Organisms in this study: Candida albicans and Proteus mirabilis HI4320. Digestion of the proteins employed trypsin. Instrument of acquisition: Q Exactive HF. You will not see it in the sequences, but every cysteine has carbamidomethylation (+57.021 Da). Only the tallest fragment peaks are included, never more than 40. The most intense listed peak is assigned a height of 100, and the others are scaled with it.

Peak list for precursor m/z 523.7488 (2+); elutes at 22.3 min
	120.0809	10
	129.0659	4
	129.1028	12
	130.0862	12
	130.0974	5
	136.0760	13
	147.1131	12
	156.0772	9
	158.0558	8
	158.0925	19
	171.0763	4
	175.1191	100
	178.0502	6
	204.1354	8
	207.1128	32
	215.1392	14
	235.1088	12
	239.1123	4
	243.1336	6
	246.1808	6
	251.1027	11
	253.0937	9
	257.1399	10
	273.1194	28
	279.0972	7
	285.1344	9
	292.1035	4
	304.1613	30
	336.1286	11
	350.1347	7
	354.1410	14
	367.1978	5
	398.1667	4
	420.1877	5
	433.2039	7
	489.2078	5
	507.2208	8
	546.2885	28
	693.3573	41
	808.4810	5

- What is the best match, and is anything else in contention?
  TDHFIEER, probability 99%

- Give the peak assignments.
  y1 (175.12), y2 (304.16), y3 (433.20), y4 (546.29), y5 (693.36), b3 (354.14), y1-NH3 (158.09), b3-H2O (336.13), IE-CO internal (215.14), IE internal (243.13), DH internal (253.09), HF-CO internal (257.14), HF internal (285.13), F immonium (120.08)

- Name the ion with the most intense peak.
  The ion observed at m/z 175.1191 is y1. It represents the last residue (R), charge 1+.

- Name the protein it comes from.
  ADP-L-glycero-D-manno-heptose-6-epimerase (hldD, B4F132, Proteus mirabilis), residues 124 to 131.

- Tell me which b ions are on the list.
  b3.

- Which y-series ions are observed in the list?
  y1, y2, y3, y4 and y5.